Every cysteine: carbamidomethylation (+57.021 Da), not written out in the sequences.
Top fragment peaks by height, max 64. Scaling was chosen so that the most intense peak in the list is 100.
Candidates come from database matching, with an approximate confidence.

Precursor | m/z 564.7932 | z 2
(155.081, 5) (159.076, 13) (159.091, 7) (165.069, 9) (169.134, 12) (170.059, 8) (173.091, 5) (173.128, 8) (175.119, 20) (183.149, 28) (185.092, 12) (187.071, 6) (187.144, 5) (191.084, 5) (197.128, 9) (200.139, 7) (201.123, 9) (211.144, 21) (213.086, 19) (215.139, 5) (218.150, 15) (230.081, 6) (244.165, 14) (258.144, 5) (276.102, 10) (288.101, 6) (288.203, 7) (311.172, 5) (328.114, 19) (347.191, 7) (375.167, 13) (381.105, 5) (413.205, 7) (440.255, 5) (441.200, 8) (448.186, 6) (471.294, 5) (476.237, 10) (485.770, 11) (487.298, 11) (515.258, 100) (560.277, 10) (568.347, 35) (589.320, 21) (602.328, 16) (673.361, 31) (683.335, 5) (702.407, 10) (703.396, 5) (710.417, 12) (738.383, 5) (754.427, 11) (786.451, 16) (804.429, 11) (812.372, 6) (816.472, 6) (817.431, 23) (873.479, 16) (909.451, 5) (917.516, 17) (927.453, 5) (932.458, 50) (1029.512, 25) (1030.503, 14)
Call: VPDDILEEAK, probability 0.99
Elemental formula: C49H81N11O19 | Bonds covered: 8 of 9 | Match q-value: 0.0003 | Precursor neutral mass: 1127.572 Da | Order not fixed by the main ion series: A9-K10
Peak annotations: a2 at 169.134; b2 at 197.128; y2-H2O at 200.139; y2-NH3 at 201.123; y2 at 218.150; internal-PDD at 328.114; y3 at 347.191; internal-PDDI at 441.200; y4 at 476.237; y9++ at 515.258; y5 at 589.320; y6 at 702.407; y7 at 817.431; y8 at 932.458; y9 at 1029.512

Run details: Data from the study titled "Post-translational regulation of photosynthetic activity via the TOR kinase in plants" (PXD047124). The origin of the sample is Nicotiana benthamiana. Experimental condition: material: leaf; treatment: biotin labelling; time: 2 h; extract: streptavidin enrichment of biotinylated proteins. The protein sample was treated with trypsin for digestion. Peptides were fragmented with HCD and the spectra were recorded on Q Exactive.